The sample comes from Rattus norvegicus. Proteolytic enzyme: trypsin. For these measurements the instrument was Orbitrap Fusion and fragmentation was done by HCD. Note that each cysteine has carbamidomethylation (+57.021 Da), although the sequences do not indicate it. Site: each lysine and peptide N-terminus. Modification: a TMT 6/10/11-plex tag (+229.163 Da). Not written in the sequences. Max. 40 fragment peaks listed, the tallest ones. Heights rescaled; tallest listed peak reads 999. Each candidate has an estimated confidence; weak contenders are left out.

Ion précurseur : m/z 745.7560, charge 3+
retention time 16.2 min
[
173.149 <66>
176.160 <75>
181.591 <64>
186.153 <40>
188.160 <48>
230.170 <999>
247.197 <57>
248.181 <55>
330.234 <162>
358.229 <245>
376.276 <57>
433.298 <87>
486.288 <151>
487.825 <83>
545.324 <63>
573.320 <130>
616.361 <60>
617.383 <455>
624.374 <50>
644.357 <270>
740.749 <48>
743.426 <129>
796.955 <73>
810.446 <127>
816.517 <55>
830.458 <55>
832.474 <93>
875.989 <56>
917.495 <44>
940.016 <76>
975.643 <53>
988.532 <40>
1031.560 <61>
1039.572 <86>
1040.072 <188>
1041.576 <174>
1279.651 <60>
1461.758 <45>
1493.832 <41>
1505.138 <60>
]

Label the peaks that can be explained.
376.276 [y1+]; 433.298 [y2+]; 617.383 [y4+]; 487.825 [y5++]; 624.374 [y8++]; 358.229 [b1+]; 486.288 [b2+]; 573.320 [b3+]; 644.357 [b4+]; 743.426 [b5+]; 830.458 [b6+]; 917.495 [b7+]; 988.532 [b8+]; 330.234 [a1+]; 545.324 [a3+]; 616.361 [a4+]; 230.170 [intact tag]

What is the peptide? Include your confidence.
QQSAVSSAGSEKPSGK
P(correct): 99%

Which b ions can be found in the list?
b1, b2, b3, b4, b5, b6, b7 and b8.

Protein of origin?
Transcriptional regulator ATRX (Atrx, P70486), residues 15 to 30.

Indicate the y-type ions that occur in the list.
y1, y2, y4, y5 and y8.